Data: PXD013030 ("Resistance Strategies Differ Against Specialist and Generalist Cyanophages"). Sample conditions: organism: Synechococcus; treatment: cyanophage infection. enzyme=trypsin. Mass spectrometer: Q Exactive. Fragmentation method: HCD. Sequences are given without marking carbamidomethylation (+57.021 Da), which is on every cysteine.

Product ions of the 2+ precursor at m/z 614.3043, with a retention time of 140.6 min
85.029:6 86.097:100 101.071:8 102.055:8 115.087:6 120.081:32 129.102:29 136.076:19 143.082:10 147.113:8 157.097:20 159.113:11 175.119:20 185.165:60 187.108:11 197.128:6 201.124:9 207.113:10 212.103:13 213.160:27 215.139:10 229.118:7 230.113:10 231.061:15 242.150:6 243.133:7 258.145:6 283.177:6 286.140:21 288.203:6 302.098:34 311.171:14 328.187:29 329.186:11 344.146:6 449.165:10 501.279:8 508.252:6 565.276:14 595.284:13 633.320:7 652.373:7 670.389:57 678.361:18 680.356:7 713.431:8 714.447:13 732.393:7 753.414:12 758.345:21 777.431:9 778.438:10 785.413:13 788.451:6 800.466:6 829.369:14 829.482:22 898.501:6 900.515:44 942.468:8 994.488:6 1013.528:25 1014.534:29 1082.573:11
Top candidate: GVEIAYSFEGR (confidence 0.90)
Molecular formula: C55H82N14O18
Calculated monoisotopic mass: 1226.5932 Da
Precursor error: +0.7 ppm
Share of listed intensity explained: 30%
Observed mass: 1226.594 Da
Residues whose order the peaks leave open: G1-V2, I4-A5, F8-G10
Fragment matches:
85.029 6 unassigned
86.097 100 Imm-L/I
101.071 8 unassigned
102.055 8 Imm-E
115.087 6 unassigned
120.081 32 Imm-F
129.102 29 a2
136.076 19 Imm-Y
143.082 10 unassigned
147.113 8 unassigned
157.097 20 b2
159.113 11 unassigned
175.119 20 y1
185.165 60 unassigned
187.108 11 unassigned
197.128 6 unassigned
201.124 9 unassigned
207.113 10 unassigned
212.103 13 unassigned
213.160 27 unassigned
215.139 10 unassigned
229.118 7 unassigned
230.113 10 unassigned
231.061 15 unassigned
242.150 6 unassigned
243.133 7 unassigned
258.145 6 a3
283.177 6 unassigned
286.140 21 b3
288.203 6 unassigned
302.098 34 unassigned
311.171 14 unassigned
328.187 29 unassigned
329.186 11 unassigned
344.146 6 unassigned
449.165 10 unassigned
501.279 8 unassigned
508.252 6 y4
565.276 14 unassigned
595.284 13 y5
633.320 7 b6
652.373 7 unassigned
670.389 57 unassigned
678.361 18 unassigned
680.356 7 unassigned
713.431 8 unassigned
714.447 13 unassigned
732.393 7 unassigned
753.414 12 unassigned
758.345 21 y6
777.431 9 unassigned
778.438 10 unassigned
785.413 13 unassigned
788.451 6 unassigned
800.466 6 unassigned
829.369 14 unassigned
829.482 22 unassigned
898.501 6 unassigned
900.515 44 unassigned
942.468 8 y8
994.488 6 unassigned
1013.528 25 unassigned
1014.534 29 unassigned
1082.573 11 unassigned